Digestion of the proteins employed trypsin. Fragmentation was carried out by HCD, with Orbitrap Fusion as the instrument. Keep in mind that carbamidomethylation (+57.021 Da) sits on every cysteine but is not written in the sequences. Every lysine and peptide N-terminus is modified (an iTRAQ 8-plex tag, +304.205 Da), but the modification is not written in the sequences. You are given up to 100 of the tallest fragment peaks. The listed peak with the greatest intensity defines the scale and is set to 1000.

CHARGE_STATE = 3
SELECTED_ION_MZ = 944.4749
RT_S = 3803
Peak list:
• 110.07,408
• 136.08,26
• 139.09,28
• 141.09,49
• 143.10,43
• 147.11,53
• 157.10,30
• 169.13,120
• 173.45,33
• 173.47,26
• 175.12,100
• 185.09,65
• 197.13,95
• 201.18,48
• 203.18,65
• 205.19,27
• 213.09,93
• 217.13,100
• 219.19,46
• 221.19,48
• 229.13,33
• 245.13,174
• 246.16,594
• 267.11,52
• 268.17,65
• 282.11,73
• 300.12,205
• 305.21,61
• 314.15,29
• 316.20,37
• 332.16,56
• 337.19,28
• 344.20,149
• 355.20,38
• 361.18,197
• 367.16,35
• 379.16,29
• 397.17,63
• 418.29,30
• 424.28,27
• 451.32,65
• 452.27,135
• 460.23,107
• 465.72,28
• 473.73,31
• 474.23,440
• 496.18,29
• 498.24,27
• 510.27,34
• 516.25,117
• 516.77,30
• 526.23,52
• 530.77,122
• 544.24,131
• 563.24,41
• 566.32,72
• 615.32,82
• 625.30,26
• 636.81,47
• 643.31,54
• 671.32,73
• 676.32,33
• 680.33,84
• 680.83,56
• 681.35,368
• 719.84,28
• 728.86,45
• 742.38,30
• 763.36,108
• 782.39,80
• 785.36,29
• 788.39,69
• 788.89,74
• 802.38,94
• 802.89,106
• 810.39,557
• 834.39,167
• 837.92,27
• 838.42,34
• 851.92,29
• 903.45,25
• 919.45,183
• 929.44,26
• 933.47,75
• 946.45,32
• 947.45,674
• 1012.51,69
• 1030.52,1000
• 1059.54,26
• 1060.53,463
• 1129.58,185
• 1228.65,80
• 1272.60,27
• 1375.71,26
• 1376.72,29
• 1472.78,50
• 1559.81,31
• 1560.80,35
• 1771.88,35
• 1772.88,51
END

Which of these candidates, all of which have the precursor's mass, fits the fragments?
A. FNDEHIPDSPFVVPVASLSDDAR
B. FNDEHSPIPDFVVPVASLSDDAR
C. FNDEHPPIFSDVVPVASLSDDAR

Answer: A
For the b and y ions, the match counts are 30 for A, 21 for B and 19 for C.

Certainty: 0.99
What each peak is: y1 = 175.12 | y2 = 246.16 | y3 = 361.18 | y5 = 563.24 | y6 = 676.32 | y7 = 763.36 | y8 = 834.39 | y9 = 933.47 | y10 = 1030.52 | y11 = 1129.58 | y12 = 1228.65 | y13 = 1375.71 | y14 = 1472.78 | y15 = 1559.81 | y16^2+ = 837.92 | y17 = 1771.88 | b1 = 452.27 | b2 = 566.32 | b3 = 681.35 | b4 = 810.39 | b5 = 947.45 | b5^2+ = 474.23 | b6 = 1060.53 | b6^2+ = 530.77 | b8 = 1272.60 | b8^2+ = 636.81 | b9^2+ = 680.33 | b10^2+ = 728.86 | b11^2+ = 802.38 | b12^2+ = 851.92 | y2-17 = 229.13 | y10-18 = 1012.51 | b5-18 = 929.44 | b5-17^2+ = 465.72 | b9-18^2+ = 671.32 | b10-18^2+ = 719.84 | a1 = 424.28 | a5 = 919.45 | internal VP-28 = 169.13 | internal VP = 197.13 | internal PD = 213.09 | internal PF-28 = 217.13 | internal PF = 245.13 | internal EH = 267.11 | internal PVA = 268.17 | internal PDS-18 = 282.11 | internal PDS = 300.12 | internal SPF-18 = 314.15 | internal SPF = 332.16 | internal PFV = 344.20 | internal PVAS = 355.20 | internal PDSP = 397.17 | internal NDEH = 496.18 | internal PDSPF = 544.24 | internal PDSPFV = 643.31 | immonium H = 110.07 | b11^2+ 13C = 802.89 | y16^2+ 13C = 838.42 | y13 13C = 1376.72 | y15 13C = 1560.80 | y17 13C = 1772.88